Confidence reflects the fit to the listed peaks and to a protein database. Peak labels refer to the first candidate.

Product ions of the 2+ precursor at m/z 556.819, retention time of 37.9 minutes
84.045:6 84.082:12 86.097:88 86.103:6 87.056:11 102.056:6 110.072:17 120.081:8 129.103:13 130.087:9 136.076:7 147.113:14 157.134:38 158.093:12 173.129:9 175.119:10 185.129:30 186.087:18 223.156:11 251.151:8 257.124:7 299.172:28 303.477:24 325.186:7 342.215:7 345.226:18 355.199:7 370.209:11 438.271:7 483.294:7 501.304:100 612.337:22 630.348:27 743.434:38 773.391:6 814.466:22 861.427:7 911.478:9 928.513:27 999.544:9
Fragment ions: 501.30 y5, 86.10 imm(L/I), 743.43 y7, 157.13 a2, 185.13 b2, 299.17 b3, 928.51 y9, 630.35 y6, 814.47 y8, 612.34 b6, 186.09 int. AN, 147.11 y1, 129.10 y1-H2O, 158.09 int. AN-CO, 84.08 imm(K-NH3), 370.21 b4, 87.06 imm(N), 999.54 y10, 911.48 y9-NH3, 130.09 y1-NH3, 257.12 int. ANA, 483.29 b5, 342.22 a4, 355.20 int. PGSI
Top hit: LANALQ(deam)PGSIK
Chance of being right: 0.99
Mods: deamidation on Q6 | Calculated monoisotopic mass: 1111.6237 Da | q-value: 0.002 | Protein's organism: Drosophila melanogaster

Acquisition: Sample origin: Drosophila melanogaster. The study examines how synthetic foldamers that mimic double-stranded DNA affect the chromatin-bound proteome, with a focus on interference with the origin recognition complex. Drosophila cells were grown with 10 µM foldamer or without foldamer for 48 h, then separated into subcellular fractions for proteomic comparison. Recorded for this sample: material: cultured cells; medium: Schneider's Drosophila medium; time: 48 h. The proteins underwent trypsin digestion. Instrument = Q Exactive HF; fragmentation = HCD.